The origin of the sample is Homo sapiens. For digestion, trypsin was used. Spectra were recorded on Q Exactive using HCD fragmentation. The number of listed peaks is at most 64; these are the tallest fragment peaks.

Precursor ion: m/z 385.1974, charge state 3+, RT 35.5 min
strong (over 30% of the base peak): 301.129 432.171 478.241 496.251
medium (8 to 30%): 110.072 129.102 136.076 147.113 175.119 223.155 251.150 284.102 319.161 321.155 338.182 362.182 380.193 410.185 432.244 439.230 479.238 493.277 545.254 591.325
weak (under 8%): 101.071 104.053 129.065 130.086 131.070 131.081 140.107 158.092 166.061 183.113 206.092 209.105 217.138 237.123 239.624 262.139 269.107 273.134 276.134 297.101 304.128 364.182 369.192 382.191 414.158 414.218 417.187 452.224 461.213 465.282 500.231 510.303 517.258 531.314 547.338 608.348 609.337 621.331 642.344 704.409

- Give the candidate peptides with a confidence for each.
  YHMLLGTYR
Confidence in the match: 99%
Could also be: none

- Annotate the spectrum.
  imm. M	104.053
imm. H	110.072
imm. Y	136.076
y1-NH3	158.092
y1	175.119
y4-H2O++	239.624
int. HM	269.107
b2	301.129
y2-NH3	321.155
y2	338.182
int. HML	382.191
b3-H2O	414.158
b3	432.171
y3	439.230
y4-H2O	478.241
y4	496.251
a4	517.258
b4	545.254
y5-H2O	591.325
y5	609.337
y6-H2O	704.409

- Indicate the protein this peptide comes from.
  Stabilin-2 (STAB2, Q8WWQ8), residues 1062 to 1070.